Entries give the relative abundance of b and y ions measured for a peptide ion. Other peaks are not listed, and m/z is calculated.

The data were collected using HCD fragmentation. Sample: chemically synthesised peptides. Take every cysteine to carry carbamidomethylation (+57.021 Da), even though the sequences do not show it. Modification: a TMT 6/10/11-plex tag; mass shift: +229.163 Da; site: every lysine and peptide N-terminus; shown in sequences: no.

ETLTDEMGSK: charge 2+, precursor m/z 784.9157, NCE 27
359.213 69 b1
376.276 29 y1
460.260 38 b2
463.308 15 y2
520.329 43 y3
573.345 39 b3
651.370 36 y4
674.392 21 b4
780.412 98 y5
789.419 100 b5
895.439 23 y6
918.462 24 b6
996.487 31 y7
1049.502 13 b7
1106.524 7 b8
1109.571 14 y8
1210.619 24 y9

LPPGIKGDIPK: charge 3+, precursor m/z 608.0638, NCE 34
237.168 1 y2²⁺
343.254 59 b1
376.276 10 y1
440.307 4 b2
473.328 41 y2
532.865 2 b6²⁺
558.363 7 y6²⁺
586.413 23 y3
594.381 2 b4
614.905 3 y7²⁺
618.889 21 b8²⁺
643.416 14 y8²⁺
675.431 3 b9²⁺
691.942 34 y9²⁺
701.440 3 y4
707.465 1 b5
740.469 100 y10²⁺
758.461 8 y5
1115.719 2 y6
1236.772 1 b8
1285.824 1 y8
1382.877 2 y9

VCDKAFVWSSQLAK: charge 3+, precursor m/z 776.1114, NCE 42
329.239 35 b1
376.276 88 y1
447.313 82 y2
481.281 23 b4²⁺
489.269 10 b2
516.799 62 b5²⁺
560.397 41 y3
590.333 100 b6²⁺
604.296 63 b3
639.868 48 b7²⁺
688.456 10 y4
732.907 11 b8²⁺
775.488 19 y5
776.423 15 b9²⁺
819.939 5 b10²⁺
862.019 4 y11²⁺
862.520 27 y6
883.969 5 b11²⁺
940.511 1 b12²⁺
961.554 8 b4
999.548 2 y13²⁺
1032.591 9 b5
1048.599 14 y7
1147.667 4 y8
1179.660 8 b6
1278.728 7 b7
1294.736 2 y9
1365.773 1 y10
1464.807 2 b8